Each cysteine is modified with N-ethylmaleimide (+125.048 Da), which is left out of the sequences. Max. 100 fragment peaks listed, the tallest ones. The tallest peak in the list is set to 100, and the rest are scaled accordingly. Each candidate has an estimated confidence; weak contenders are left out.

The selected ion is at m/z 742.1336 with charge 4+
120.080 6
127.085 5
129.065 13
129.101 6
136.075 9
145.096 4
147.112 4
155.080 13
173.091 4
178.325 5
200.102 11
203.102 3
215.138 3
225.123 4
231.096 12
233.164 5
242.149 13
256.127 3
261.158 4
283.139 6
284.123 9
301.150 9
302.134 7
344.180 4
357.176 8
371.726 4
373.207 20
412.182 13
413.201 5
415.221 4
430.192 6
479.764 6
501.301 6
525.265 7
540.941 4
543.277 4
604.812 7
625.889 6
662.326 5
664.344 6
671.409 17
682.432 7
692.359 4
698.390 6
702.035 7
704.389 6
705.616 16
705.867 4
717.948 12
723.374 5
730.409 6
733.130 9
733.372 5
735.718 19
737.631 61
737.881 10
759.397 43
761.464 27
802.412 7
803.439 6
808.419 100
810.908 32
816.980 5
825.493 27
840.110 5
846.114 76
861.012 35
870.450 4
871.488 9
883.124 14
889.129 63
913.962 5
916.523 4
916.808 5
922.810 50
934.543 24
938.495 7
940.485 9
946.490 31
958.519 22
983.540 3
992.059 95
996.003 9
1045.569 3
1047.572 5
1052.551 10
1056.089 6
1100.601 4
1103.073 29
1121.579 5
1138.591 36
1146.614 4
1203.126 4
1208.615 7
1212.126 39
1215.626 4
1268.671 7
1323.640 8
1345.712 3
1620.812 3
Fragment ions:
y_1 +K: 147.11
y_3 +PE: 373.21
y_4 +K: 501.30
y_6 +GL: 671.41
y_7(2+) +A: 371.73
y_8 +E: 871.49
y_9 +S: 958.52
y_9(2+): 479.76
y_10 +Y: 1121.58
y_11 +S: 1208.62
y_11(2+): 604.81
y_12 +D: 1323.64
y_12(2+): 662.33
y_15 +PSI: 1620.81
y_15(2+): 810.91
y_15(3+): 540.94
y_17(2+) +RV: 938.50
y_18(2+) +D: 996.00
y_18(3+): 664.34
y_19(2+) +I: 1052.55
y_19(3+): 702.04
y_20(2+) +T: 1103.07
y_20(3+): 735.72
y_21(2+) +A: 1138.59
y_21(3+): 759.40
y_22(2+) +F: 1212.13
y_22(3+): 808.42
y_23(2+) +I: 1268.67
y_23(3+): 846.11
y_24(3+) +E: 889.13
y_25(3+) +T: 922.81
y_25(4+): 692.36
y_26(3+) +A: 946.49
b_2 +GA: 129.07
b_3 +A: 200.10
b_4 +T: 301.15
b_5 +E: 430.19
b_6 +I: 543.28
b_13: 1345.71
y_1-18: 129.10
y_4-18(2+): 242.15
y_22-18(2+): 1203.13
b_4-18: 283.14
b_5-18: 412.18
b_6-18: 525.27
b_17-18(2+): 870.45
b_18-18(2+): 913.96
precursor-18(4+): 737.63
precursor-17(4+): 737.88
internal AT-28: 145.10
internal AT-18: 155.08
internal AT: 173.09
internal TE-28: 203.10
internal TI: 215.14
internal TE: 231.10
internal IF-28: 233.16
internal IF: 261.16
internal ATE-18: 284.12
internal ATE: 302.13
internal TEI: 344.18
internal PSID: 413.20
internal ATEI: 415.22
imm F: 120.08
imm Y: 136.08
Likeliest peptide: GAATEIFATIDRVPSIDSYSEAGLKPEK
Certainty: 0.99
Matched intensity: 71% | Bond coverage: 21 of 27 | Precursor neutral mass: 2964.505 Da | Order taken from the database: G1-A2, R12-V13, P14-I16, G23-L24, P26-E27

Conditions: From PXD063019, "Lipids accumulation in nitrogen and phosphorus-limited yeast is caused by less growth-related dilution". Species listed for the study: Yarrowia lipolytica and Rhodotorula toruloides. The sample: strain: IFO0880; material: cells; method: label-free data-dependent acquisition, Orbitrap Fusion Lumos. For digestion, trypsin was used. Fragmentation was done with HCD.